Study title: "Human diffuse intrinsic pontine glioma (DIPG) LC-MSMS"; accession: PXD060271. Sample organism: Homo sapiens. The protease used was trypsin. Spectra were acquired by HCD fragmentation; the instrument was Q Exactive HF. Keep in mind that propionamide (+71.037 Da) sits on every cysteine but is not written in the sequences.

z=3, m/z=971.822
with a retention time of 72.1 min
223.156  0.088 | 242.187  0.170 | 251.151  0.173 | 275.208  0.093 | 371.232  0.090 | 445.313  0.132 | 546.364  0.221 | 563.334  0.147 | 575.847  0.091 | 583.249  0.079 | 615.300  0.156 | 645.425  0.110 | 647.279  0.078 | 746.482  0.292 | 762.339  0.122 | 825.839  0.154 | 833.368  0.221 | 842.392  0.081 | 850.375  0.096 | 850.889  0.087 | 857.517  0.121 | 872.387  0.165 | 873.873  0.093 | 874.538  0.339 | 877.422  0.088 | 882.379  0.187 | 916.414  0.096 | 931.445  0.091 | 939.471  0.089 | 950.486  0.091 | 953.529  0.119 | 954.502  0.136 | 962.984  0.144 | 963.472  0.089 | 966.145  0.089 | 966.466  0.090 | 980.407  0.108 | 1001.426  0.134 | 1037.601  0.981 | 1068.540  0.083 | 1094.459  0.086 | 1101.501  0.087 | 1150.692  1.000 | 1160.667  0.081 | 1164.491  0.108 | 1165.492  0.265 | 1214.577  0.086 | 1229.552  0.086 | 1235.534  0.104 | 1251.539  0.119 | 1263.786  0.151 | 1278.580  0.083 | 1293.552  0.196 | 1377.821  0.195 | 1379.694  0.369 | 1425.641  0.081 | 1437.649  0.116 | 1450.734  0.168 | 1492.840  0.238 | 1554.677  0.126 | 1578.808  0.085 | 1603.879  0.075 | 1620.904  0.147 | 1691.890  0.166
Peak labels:
- 1150.692: y10
- 1037.601: y9
- 874.538: y8
- 746.482: y7
- 1165.492: b10
- 1492.840: y13
- 546.364: y5
- 833.368: b7
- 1293.552: b11
- 1377.821: y12
- 882.379: b15^2+
- 242.187: b2
- 615.300: b5
- 825.839: b14^2+
- 1263.786: y11
- 1620.904: y14
- 445.313: y4
- 762.339: b6
- 857.517: y8-NH3
- 645.425: y6
- 980.407: b8
- 916.414: b8-CH4SO
- 873.873: b15-NH3^2+
- 275.208: y2
- 950.486: precursor-CH4SO^3+
- 575.847: y10^2+
- 371.232: b3
- 966.145: precursor-NH3^3+
- 223.156: y4^2+
- 1094.459: b9
- 1229.552: b11-CH4SO
- 583.249: b10^2+
- 647.279: b11^2+
- 1603.879: y14-NH3
Peptide call: LKEEDM(ox)AM(ox)NAQQDNILYQTVTGLKK - 99%
Explained intensity: 65%; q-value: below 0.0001; Species: Homo sapiens